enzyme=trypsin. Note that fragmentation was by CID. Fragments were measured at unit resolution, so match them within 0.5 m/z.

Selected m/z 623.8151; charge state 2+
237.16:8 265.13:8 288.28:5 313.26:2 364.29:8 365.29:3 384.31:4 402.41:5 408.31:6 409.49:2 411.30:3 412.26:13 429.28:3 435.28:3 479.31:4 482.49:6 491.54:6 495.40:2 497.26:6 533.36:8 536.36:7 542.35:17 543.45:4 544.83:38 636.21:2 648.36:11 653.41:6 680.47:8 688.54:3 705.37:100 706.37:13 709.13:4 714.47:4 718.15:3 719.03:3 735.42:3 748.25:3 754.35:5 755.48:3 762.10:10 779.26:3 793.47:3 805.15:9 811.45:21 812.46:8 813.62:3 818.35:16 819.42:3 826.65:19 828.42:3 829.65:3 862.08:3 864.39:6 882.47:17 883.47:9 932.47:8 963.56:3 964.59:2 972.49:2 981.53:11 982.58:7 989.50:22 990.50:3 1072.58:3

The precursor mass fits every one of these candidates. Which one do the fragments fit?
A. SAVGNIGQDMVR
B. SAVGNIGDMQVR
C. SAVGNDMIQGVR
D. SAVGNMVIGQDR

Chosen: B (SAVGNIGDMQVR). How many b and y ions does each candidate match? 11 for A, 14 for B, 8 for C and 9 for D.

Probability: 99%
Annotated peaks:
- y3, 402.41
- y4, 533.36
- y5, 648.36
- y6, 705.37
- y7, 818.35
- y8, 932.47
- y9, 989.50
- y10 2+, 544.83
- b5, 429.28
- b6, 542.35
- b8, 714.47
- b11, 1072.58
- y3-H2O, 384.31
- y9-NH3, 972.49
- b5-H2O, 411.30
- b5-NH3, 412.26
- b9-NH3, 828.42
- b6 isotope, 543.45
- y6 isotope, 706.37
- y7 isotope, 819.42
- y9 isotope, 990.50